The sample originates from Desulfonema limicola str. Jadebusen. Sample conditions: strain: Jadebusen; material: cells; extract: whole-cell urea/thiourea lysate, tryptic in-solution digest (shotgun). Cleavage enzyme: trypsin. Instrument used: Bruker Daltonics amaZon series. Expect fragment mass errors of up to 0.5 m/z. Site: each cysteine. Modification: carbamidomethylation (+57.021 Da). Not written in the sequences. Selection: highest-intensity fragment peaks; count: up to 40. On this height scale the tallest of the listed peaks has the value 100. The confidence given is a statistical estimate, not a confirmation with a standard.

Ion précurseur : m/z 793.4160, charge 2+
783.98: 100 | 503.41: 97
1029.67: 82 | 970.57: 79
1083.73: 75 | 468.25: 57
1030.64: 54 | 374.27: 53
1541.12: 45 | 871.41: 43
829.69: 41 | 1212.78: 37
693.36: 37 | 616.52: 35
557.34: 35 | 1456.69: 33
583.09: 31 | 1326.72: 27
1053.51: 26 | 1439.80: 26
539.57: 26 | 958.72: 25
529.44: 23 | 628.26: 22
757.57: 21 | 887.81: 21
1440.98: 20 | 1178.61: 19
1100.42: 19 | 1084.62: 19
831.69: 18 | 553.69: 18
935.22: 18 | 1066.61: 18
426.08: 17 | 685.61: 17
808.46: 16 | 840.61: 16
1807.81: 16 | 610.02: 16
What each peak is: 374.27 y3 +NIK | 503.41 y4 +E | 616.52 y5 +L | 829.69 y7 +NV | 958.72 y8 +E | 1029.67 y9 +A | 693.36 y13^2 | 557.34 b6 | 628.26 b7 +A | 757.57 b8 +E | 871.41 b9 +N | 970.57 b10 +V | 1083.73 b11 +L | 1212.78 b12 +E | 1326.72 b13 +N | 1439.80 b14 +I | 426.08 b5-18 | 539.57 b6-18 | 1066.61 b11-17 | 529.44 a6 | 783.98 parent-18^2 | 1030.64 y9+i | 1084.62 b11+i | 1440.98 b14+i
Shortlist:
1. AEGDAIAENVLENIK - 0.99
Mods: none | Elemental formula: C67H112N18O26 | Theoretical neutral mass: 1584.7995 Da | Explained intensity: 72% | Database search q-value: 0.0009 | Observed mass: 1584.817 Da | Residues whose order the peaks leave open: A1-E2, G3-I6